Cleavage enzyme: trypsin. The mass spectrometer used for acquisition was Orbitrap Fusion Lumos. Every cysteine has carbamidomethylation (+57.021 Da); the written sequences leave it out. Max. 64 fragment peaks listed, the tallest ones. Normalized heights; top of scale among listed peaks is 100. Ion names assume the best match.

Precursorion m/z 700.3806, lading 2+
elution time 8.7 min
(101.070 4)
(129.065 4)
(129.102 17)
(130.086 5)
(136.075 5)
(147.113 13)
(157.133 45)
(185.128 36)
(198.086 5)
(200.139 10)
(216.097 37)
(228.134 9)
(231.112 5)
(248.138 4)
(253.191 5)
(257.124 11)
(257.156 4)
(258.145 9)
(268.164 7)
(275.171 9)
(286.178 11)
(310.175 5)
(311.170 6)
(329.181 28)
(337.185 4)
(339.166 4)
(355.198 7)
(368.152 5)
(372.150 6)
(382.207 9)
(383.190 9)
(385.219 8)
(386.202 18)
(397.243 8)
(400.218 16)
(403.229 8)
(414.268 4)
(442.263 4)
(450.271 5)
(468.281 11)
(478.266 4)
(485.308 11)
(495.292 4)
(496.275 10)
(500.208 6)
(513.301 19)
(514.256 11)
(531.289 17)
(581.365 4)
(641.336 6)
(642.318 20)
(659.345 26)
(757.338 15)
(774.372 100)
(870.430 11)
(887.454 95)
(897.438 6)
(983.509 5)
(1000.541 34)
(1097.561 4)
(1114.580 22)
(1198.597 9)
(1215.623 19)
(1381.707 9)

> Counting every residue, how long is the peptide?
12 residues.

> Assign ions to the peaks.
101.070 -> immonium Q; 129.102 -> y(1)-H2O; 130.086 -> y(1)-NH3; 147.113 -> y(1); 157.133 -> a(2); 185.128 -> b(2); 198.086 -> int(TN-H2O); 200.139 -> int(NL-CO); 216.097 -> int(TN); 228.134 -> int(NL); 257.124 -> int(QQ); 258.145 -> y(2)-NH3; 268.164 -> b(3)-H2O; 275.171 -> y(2); 286.178 -> b(3); 311.170 -> int(LTN-H2O); 329.181 -> int(LTN); 372.150 -> int(DQQ); 382.207 -> b(4)-H2O; 383.190 -> b(4)-NH3; 385.219 -> y(3)-H2O; 386.202 -> y(3)-NH3; 400.218 -> b(4); 403.229 -> y(3); 442.263 -> int(LTNL); 485.308 -> a(5); 495.292 -> b(5)-H2O; 496.275 -> b(5)-NH3; 500.208 -> int(DQQQ); 513.301 -> b(5); 514.256 -> y(4)-NH3; 531.289 -> y(4); 642.318 -> y(5)-NH3; 659.345 -> y(5); 757.338 -> y(6)-NH3; 774.372 -> y(6); 870.430 -> y(7)-NH3; 887.454 -> y(7); 983.509 -> y(8)-NH3; 1000.541 -> y(8); 1097.561 -> y(9)-NH3; 1114.580 -> y(9); 1198.597 -> y(10)-NH3; 1215.623 -> y(10)

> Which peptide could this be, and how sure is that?
ALTNLIDQQQQK
Reliability: 0.99

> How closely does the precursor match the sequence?
Calculated m/z: 700.3806; error: 0.0 ppm.

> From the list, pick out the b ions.
b2, b3, b4 and b5.

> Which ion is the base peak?
The ion observed at m/z 774.372 is y(6). It represents the last 6 residues (DQQQQK), charge 1+.